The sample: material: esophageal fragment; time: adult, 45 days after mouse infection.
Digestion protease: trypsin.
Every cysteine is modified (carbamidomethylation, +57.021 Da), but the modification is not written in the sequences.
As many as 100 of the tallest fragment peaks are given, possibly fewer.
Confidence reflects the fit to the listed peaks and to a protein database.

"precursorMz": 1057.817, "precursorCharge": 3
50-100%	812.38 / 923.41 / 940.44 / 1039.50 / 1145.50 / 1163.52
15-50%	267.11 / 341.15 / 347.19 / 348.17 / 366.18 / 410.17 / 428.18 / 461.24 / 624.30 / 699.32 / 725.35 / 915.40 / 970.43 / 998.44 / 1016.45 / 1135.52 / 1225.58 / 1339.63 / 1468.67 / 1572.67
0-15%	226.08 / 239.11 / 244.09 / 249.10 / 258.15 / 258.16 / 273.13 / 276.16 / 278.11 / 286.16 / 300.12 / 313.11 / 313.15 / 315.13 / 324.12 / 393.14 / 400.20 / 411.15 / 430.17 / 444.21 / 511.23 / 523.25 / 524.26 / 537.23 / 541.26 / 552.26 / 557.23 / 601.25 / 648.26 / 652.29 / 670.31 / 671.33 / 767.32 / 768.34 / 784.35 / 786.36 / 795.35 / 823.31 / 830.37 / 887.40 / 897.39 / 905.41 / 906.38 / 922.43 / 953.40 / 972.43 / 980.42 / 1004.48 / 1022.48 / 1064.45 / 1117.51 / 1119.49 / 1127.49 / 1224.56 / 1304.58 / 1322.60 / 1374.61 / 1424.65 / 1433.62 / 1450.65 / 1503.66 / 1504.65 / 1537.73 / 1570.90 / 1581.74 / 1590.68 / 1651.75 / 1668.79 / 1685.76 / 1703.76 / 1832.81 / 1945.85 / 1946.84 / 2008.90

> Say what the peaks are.
1163.52	b9
1039.50	y9
1145.50	b9-H2O
940.44	y8
812.38	y7
923.41	y8-NH3
998.44	b8-H2O
1016.45	b8
1468.67	y12
341.15	int(PNE)
699.32	b5
1225.58	y10
366.18	b3
915.40	b7
461.24	y4
624.30	y5
267.11	b2
725.35	y6
348.17	b3-H2O
1339.63	y11
1135.52	a9
1572.67	b13-H2O
428.18	int(PNES)
347.19	y3
552.26	b4
786.36	b6
897.39	b7-H2O
670.31	int(PNESIE)
1590.68	b13
1450.65	y12-H2O
922.43	y8-H2O
1668.79	y14
258.15	y2-H2O
276.16	y2
671.33	a5
1504.65	b25-NH3++
1322.60	y11-NH3
244.09	int(NE)
1832.81	b15
444.21	y4-NH3
1503.66	b12
1022.48	y9-NH3
795.35	y7-NH3
768.34	b6-H2O
1946.84	b16
430.17	int(ENW)
249.10	b2-H2O
278.11	int(YN)
239.11	a2
258.16	int(VW-CO)
226.08	int(NE-H2O)
541.26	int(PNESI)
1581.74	y13
1651.75	y14-NH3
887.40	a7
315.13	int(NAE)
400.20	int(NWV)
1374.61	b11
1685.76	b14-H2O
286.16	int(VW)
524.26	a4
1703.76	b14

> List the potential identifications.
1. HEVWFSETFPNESIENWVQSTYNAEK: 0.99

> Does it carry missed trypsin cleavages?
No.

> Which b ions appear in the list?
b2, b3, b4, b5, b6, b7, b8, b9, b11, b12, b13, b14, b15 and b16.